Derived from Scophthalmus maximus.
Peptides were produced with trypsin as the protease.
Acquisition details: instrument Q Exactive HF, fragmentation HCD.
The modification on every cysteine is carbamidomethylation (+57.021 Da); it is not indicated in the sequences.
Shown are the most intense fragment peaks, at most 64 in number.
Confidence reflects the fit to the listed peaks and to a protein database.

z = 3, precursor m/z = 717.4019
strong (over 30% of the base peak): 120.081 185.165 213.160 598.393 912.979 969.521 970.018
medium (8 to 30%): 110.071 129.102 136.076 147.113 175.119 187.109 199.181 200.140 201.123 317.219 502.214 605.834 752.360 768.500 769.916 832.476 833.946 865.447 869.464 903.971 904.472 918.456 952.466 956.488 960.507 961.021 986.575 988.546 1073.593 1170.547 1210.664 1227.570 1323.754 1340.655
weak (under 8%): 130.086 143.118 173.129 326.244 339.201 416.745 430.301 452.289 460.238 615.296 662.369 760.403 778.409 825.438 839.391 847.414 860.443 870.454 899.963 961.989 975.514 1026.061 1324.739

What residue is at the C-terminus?
K = lysine.

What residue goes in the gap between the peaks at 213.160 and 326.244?
Subtraction gives 113.084, which matches the residue mass of leucine or isoleucine (L/I) (113.084).

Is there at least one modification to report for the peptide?
Yes, specifically dioxidation on W12.

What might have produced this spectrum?
VLISAEDVLHSW[Dioxidation]AVPALGIK, fairly confident, 90%

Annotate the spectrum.
110.071: imm. H
129.102: y1-H2O
130.086: y1-NH3
147.113: y1
173.129: internal IS-CO
185.165: a2
201.123: internal IS
213.160: b2
317.219: y3
326.244: b3
339.201: internal AVPA
430.301: y4
452.289: internal PALGI
598.393: y6
605.834: y11^2
662.369: y12^2
768.500: y8
825.438: b15^2
833.946: y15^2
869.464: y16^2
903.971: y17-H2O^2
904.472: y17-NH3^2
912.979: y17^2
960.507: y18-H2O^2
969.521: y18^2
970.018: y18^2 iso1
986.575: y9
1026.061: y19^2
1073.593: y10
1210.664: y11
1323.754: y12

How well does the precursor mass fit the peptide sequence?
m/z (calc) = 717.4000; error = +2.6 ppm.

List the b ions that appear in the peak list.
b2, b3 and b15.

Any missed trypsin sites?
Zero missed sites.